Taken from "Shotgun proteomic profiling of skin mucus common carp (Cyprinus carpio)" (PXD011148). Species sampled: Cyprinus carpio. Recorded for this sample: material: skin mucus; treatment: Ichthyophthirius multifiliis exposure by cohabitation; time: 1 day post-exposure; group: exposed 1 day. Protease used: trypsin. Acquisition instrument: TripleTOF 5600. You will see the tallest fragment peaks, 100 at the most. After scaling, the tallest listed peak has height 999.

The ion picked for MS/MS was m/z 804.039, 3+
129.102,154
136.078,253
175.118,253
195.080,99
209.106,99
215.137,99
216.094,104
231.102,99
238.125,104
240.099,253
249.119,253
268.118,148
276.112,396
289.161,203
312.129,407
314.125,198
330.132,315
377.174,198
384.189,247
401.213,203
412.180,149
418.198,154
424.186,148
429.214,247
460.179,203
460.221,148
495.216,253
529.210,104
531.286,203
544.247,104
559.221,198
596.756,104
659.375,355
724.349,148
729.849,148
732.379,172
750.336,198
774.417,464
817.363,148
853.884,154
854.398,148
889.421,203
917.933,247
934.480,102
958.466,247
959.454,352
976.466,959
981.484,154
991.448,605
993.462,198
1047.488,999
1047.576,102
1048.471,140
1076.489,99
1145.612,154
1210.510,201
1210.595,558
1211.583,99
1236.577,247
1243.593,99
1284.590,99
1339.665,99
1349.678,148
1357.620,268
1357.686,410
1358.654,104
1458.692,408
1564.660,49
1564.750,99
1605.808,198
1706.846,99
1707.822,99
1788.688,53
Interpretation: AGSNVM[+15.9949]QTFTFYASDDKLENR
ID confidence: high
Chemical formula: C103H156N28O37S
Monoisotopic mass: 2409.0907 Da
Bond coverage: 14 of 20
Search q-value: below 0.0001
Observed mass: 2409.095 Da
Peak assignments: y1 (175.118), y2 (289.161), y3 (418.198), y4 (531.286), y5 (659.375), y6 (774.417), y7 (889.421), y8 (976.466), y9 (1047.488), y11 (1357.620), y12 (1458.692), y12(2+) (729.849), y15(2+) (917.933), y16(2+) (991.448), b3 (216.094), b5 (429.214), y8-18 (958.466), y8-17 (959.454), b4-18 (312.129), b5-17 (412.180), b6-17 (559.221), a5 (401.213), immonium Y (136.078)